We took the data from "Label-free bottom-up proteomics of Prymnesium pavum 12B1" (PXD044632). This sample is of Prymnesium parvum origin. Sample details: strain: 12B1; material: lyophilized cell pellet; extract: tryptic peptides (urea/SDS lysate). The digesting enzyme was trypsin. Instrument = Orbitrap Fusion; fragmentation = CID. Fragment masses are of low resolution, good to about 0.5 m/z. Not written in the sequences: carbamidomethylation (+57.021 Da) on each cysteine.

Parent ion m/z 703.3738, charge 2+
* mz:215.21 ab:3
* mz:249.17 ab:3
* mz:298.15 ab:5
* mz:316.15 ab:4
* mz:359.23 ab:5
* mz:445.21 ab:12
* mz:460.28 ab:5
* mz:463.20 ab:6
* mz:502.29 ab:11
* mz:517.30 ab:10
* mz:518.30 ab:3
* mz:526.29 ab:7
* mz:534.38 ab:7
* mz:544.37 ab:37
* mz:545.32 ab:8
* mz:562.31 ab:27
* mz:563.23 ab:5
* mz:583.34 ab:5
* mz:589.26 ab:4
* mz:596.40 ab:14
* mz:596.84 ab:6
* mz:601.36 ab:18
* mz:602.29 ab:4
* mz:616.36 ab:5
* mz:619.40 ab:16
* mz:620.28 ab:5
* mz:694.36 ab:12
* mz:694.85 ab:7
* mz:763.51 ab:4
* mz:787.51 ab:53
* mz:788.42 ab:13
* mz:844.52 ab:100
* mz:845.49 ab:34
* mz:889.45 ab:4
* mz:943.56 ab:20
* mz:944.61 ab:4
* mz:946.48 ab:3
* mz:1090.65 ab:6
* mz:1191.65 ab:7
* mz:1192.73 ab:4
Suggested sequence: TITFVGPTSPVMR
P(correct): 99%
PTMs: none | Monoisotopic mass: 1404.7435 Da | Precursor error: -7.4 ppm | Protein's organism: Prymnesium parvum
Assigned peaks:
502.29  y4
589.26  y5
787.51  y7
844.52  y8
943.56  y9
1090.65  y10
1191.65  y11
596.40  y11^2+
215.21  b2
316.15  b3
463.20  b4
562.31  b5
619.40  b6
298.15  b3-18
445.21  b4-18
544.37  b5-18
601.36  b6-18
534.38  a5
694.36  precursor-18^2+
545.32  b5-18 isotope
563.23  b5 isotope
602.29  b6-18 isotope
620.28  b6 isotope
788.42  y7 isotope
845.49  y8 isotope
944.61  y9 isotope
1192.73  y11 isotope